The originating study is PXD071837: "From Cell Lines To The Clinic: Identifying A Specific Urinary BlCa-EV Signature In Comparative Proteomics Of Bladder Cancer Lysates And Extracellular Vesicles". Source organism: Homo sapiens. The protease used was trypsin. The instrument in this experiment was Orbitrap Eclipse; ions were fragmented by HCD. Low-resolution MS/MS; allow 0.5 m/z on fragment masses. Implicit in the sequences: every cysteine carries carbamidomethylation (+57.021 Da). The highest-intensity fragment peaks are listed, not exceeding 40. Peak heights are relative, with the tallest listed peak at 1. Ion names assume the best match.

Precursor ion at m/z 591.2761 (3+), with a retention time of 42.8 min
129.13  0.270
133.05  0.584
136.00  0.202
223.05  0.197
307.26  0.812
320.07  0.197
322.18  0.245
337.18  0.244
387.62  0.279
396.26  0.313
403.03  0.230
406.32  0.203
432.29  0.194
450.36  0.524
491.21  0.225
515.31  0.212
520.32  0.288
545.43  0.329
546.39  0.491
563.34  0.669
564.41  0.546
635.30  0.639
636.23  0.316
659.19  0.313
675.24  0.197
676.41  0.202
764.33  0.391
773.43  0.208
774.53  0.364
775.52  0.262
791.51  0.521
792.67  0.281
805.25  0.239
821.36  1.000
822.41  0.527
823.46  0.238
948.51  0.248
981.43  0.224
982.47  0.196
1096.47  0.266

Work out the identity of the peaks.
307.26: y2+ +CK, 406.32: y3+ +V, 520.32: y4+ +N, 635.30: y5+ +D, 764.33: y6+ +E, 821.36: y7+ +G, 981.43: y8+ +C, 491.21: y8++, 1096.47: y9+ +D, 337.18: b3+ +QAH, 450.36: b4+ +I, 563.34: b5+ +L, 676.41: b6+ +L, 791.51: b7+ +D, 396.26: b7++, 129.13: y1-H2O+, 432.29: b4-H2O+, 546.39: b5-NH3+, 773.43: b7-H2O+, 636.23: y5+ 13C, 792.67: b7+ 13C

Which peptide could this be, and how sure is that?
QAHILLDCGEDNVCK, probability 99%

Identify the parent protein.
Integrin alpha-V (ITGAV, P06756), residues 619 to 633.

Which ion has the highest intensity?
At m/z 821.36 the ion is y7+, which denotes the last 7 residues (GEDNVCK), charge 1+.

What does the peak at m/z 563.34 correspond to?
The peak at m/z 563.34 belongs to b5+, i.e. the first 5 residues (QAHIL), charge 1+.